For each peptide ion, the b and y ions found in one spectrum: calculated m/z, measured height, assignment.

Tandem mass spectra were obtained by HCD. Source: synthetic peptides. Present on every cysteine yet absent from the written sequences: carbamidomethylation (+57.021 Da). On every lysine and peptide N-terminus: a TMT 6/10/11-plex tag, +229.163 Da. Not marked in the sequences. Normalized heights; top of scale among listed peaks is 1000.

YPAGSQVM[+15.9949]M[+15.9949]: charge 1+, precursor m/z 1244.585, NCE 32
<peaks>
m/z: 166.053 | I: 20 y1
m/z: 313.089 | I: 100 y2
m/z: 393.234 | I: 930 b1
m/z: 412.157 | I: 30 y3
m/z: 490.286 | I: 110 b2
m/z: 561.323 | I: 340 b3
m/z: 618.345 | I: 230 b4
m/z: 705.377 | I: 390 b5
m/z: 833.435 | I: 1000 b6
m/z: 852.359 | I: 240 y8
m/z: 932.504 | I: 960 b7
m/z: 1079.539 | I: 150 b8
</peaks>

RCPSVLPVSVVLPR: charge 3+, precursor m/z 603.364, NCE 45
<peaks>
m/z: 175.119 | I: 360 y1
m/z: 193.639 | I: 130 b1^2
m/z: 272.172 | I: 540 y2
m/z: 273.655 | I: 180 b2^2
m/z: 322.181 | I: 70 b3^2
m/z: 365.697 | I: 1000 b4^2
m/z: 385.256 | I: 200 y3
m/z: 386.271 | I: 210 b1
m/z: 415.231 | I: 380 b5^2
m/z: 471.773 | I: 340 b6^2
m/z: 484.324 | I: 270 y4
m/z: 520.300 | I: 200 b7^2
m/z: 546.302 | I: 30 b2
m/z: 569.834 | I: 140 b8^2
m/z: 583.393 | I: 150 y5
m/z: 613.350 | I: 170 b9^2
m/z: 643.355 | I: 40 b3
m/z: 662.884 | I: 10 b10^2
m/z: 670.425 | I: 850 y6
m/z: 730.387 | I: 330 b4
m/z: 769.493 | I: 370 y7
m/z: 829.455 | I: 320 b5
m/z: 866.546 | I: 870 y8
m/z: 942.539 | I: 190 b6
m/z: 979.630 | I: 80 y9
m/z: 1078.698 | I: 20 y10
m/z: 1225.693 | I: 20 b9
m/z: 1262.783 | I: 40 y12
</peaks>

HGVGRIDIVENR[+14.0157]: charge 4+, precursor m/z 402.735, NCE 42
<peaks>
m/z: 184.118 | I: 610 b1^2
m/z: 189.135 | I: 330 y1
m/z: 212.629 | I: 70 b2^2
m/z: 246.152 | I: 30 b5^3
m/z: 303.178 | I: 380 y2
m/z: 322.189 | I: 100 b7^3
m/z: 367.229 | I: 180 b1
m/z: 368.724 | I: 200 b5^2
m/z: 424.251 | I: 230 b2
m/z: 425.266 | I: 50 b6^2
m/z: 432.220 | I: 370 y3
m/z: 482.780 | I: 1000 b7^2
m/z: 523.319 | I: 60 b3
m/z: 531.289 | I: 130 y4
m/z: 539.322 | I: 20 b8^2
m/z: 543.307 | I: 50 y9^2
m/z: 580.340 | I: 40 b4
m/z: 592.841 | I: 10 y10^2
m/z: 621.352 | I: 20 y11^2
m/z: 644.373 | I: 70 y5
m/z: 736.442 | I: 20 b5
m/z: 759.400 | I: 40 y6
m/z: 872.484 | I: 20 y7
</peaks>

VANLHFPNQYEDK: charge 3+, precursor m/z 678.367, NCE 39
<peaks>
m/z: 329.239 | I: 90 b1
m/z: 376.276 | I: 390 y1
m/z: 382.734 | I: 300 b5^2
m/z: 400.276 | I: 90 b2
m/z: 456.269 | I: 40 b6^2
m/z: 491.303 | I: 210 y2
m/z: 514.319 | I: 610 b3
m/z: 561.785 | I: 40 y7^2
m/z: 620.345 | I: 260 y3
m/z: 625.846 | I: 20 b9^2
m/z: 627.403 | I: 1000 b4
m/z: 635.319 | I: 20 y8^2
m/z: 764.462 | I: 250 b5
m/z: 783.409 | I: 230 y4
m/z: 1025.510 | I: 60 y6
m/z: 1122.563 | I: 170 y7
m/z: 1269.631 | I: 20 y8
</peaks>

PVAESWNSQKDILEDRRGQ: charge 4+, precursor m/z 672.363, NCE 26
<peaks>
m/z: 147.076 | I: 90 y1
m/z: 258.654 | I: 1000 y4^2
m/z: 316.167 | I: 390 y5^2
m/z: 360.199 | I: 10 y3
m/z: 426.291 | I: 50 b2
m/z: 437.230 | I: 20 y7^2
m/z: 493.773 | I: 950 y8^2
m/z: 497.328 | I: 40 b3
m/z: 516.300 | I: 20 y4
m/z: 529.632 | I: 10 y11^3
m/z: 551.286 | I: 30 y9^2
m/z: 558.643 | I: 50 y12^3
m/z: 596.657 | I: 20 y13^3
m/z: 626.371 | I: 140 b4
m/z: 687.694 | I: 190 y15^3
m/z: 713.403 | I: 110 b5
m/z: 754.387 | I: 20 y17^3
m/z: 793.944 | I: 20 y11^2
m/z: 837.460 | I: 30 y12^2
m/z: 847.459 | I: 20 b18^3
m/z: 850.954 | I: 410 b11^2
m/z: 894.482 | I: 40 y13^2
m/z: 899.482 | I: 30 b6
m/z: 1013.525 | I: 20 b7
m/z: 1028.559 | I: 80 b14^2
m/z: 1086.073 | I: 200 b15^2
</peaks>

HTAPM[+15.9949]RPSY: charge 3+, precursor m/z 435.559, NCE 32
<peaks>
m/z: 182.081 | I: 91 y1
m/z: 184.118 | I: 273 b1^2
m/z: 234.642 | I: 582 b2^2
m/z: 269.113 | I: 36 y2
m/z: 270.161 | I: 109 b3^2
m/z: 366.166 | I: 73 y3
m/z: 367.229 | I: 927 b1
m/z: 383.681 | I: 563 y6^2
m/z: 468.277 | I: 436 b2
m/z: 470.255 | I: 18 b6^2
m/z: 522.267 | I: 91 y4
m/z: 539.314 | I: 436 b3
m/z: 669.302 | I: 236 y5
m/z: 766.355 | I: 1000 y6
m/z: 837.392 | I: 36 y7
</peaks>

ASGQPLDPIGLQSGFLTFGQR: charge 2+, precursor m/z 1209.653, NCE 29
<peaks>
m/z: 175.119 | I: 30 y1
m/z: 301.207 | I: 60 b1
m/z: 360.199 | I: 30 y3
m/z: 388.239 | I: 40 b2
m/z: 445.261 | I: 50 b3
m/z: 507.267 | I: 30 y4
m/z: 573.319 | I: 360 b4
m/z: 608.315 | I: 30 y5
m/z: 670.372 | I: 10 b5
m/z: 721.399 | I: 20 y6
m/z: 760.915 | I: 10 y14^2
m/z: 783.456 | I: 80 b6
m/z: 868.468 | I: 10 y7
m/z: 898.483 | I: 1000 b7
m/z: 923.497 | I: 30 y17^2
m/z: 925.489 | I: 30 y8
m/z: 995.536 | I: 10 b8
m/z: 1012.521 | I: 40 y9
m/z: 1108.620 | I: 70 b9
m/z: 1140.580 | I: 50 y10
m/z: 1165.641 | I: 20 b10
m/z: 1253.664 | I: 20 y11
m/z: 1278.725 | I: 30 b11
m/z: 1310.685 | I: 100 y12
m/z: 1406.784 | I: 20 b12
m/z: 1423.769 | I: 10 y13
m/z: 1493.816 | I: 10 b13
m/z: 1520.822 | I: 880 y14
m/z: 1635.849 | I: 60 y15
m/z: 1697.906 | I: 10 b15
m/z: 1810.990 | I: 10 b16
m/z: 1845.986 | I: 140 y17
</peaks>

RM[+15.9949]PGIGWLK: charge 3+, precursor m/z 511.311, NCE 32
<peaks>
m/z: 193.639 | I: 125 b1^2
m/z: 245.184 | I: 62 y2^2
m/z: 267.157 | I: 250 b2^2
m/z: 338.223 | I: 62 y3^2
m/z: 344.194 | I: 94 b4^2
m/z: 376.276 | I: 844 y1
m/z: 386.271 | I: 62 b1
m/z: 400.736 | I: 94 b5^2
m/z: 429.247 | I: 94 b6^2
m/z: 489.360 | I: 1000 y2
m/z: 500.313 | I: 62 y7^2
m/z: 522.287 | I: 94 b7^2
m/z: 578.829 | I: 62 b8^2
m/z: 675.439 | I: 281 y3
m/z: 732.461 | I: 625 y4
m/z: 800.465 | I: 31 b5
m/z: 845.545 | I: 94 y5
m/z: 857.486 | I: 62 b6
m/z: 999.619 | I: 219 y7
</peaks>

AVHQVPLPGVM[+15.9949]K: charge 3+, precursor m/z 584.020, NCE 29
<peaks>
m/z: 262.159 | I: 10 y2^2
m/z: 269.171 | I: 30 b3^2
m/z: 301.207 | I: 10 b1
m/z: 311.693 | I: 20 y3^2
m/z: 333.200 | I: 720 b4^2
m/z: 376.276 | I: 60 y1
m/z: 382.734 | I: 510 b5^2
m/z: 388.731 | I: 1000 y5^2
m/z: 400.276 | I: 60 b2
m/z: 431.261 | I: 90 b6^2
m/z: 445.273 | I: 20 y6^2
m/z: 487.803 | I: 110 b7^2
m/z: 493.799 | I: 90 y7^2
m/z: 523.311 | I: 90 y2
m/z: 536.329 | I: 10 b8^2
m/z: 537.335 | I: 220 b3
m/z: 543.333 | I: 10 y8^2
m/z: 564.840 | I: 20 b9^2
m/z: 622.380 | I: 30 y3
m/z: 665.393 | I: 250 b4
m/z: 679.401 | I: 80 y4
m/z: 764.462 | I: 400 b5
m/z: 776.454 | I: 430 y5
m/z: 861.514 | I: 20 b6
m/z: 889.538 | I: 30 y6
m/z: 974.598 | I: 140 b7
m/z: 986.591 | I: 190 y7
</peaks>

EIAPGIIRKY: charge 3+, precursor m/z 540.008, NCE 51
<peaks>
m/z: 359.213 | I: 1000 b1
m/z: 472.297 | I: 650 b2
m/z: 538.345 | I: 80 y7^2
m/z: 539.339 | I: 230 y2
m/z: 540.342 | I: 50 b8^2
m/z: 543.334 | I: 730 b3
m/z: 640.387 | I: 90 b4
m/z: 697.408 | I: 440 b5
m/z: 810.492 | I: 70 b6
m/z: 1075.682 | I: 110 y7
m/z: 1146.720 | I: 50 y8
</peaks>

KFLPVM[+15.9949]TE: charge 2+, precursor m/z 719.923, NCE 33
<peaks>
m/z: 148.060 | I: 70 y1
m/z: 249.108 | I: 180 y2
m/z: 396.144 | I: 180 y3
m/z: 472.820 | I: 210 b4^2
m/z: 522.354 | I: 1000 b5^2
m/z: 587.428 | I: 190 b1
m/z: 592.265 | I: 280 y5
m/z: 595.872 | I: 940 b6^2
m/z: 646.396 | I: 280 b7^2
m/z: 705.349 | I: 30 y6
m/z: 734.497 | I: 260 b2
m/z: 847.581 | I: 700 b3
m/z: 944.633 | I: 20 b4
m/z: 1043.702 | I: 220 b5
m/z: 1190.737 | I: 50 b6
</peaks>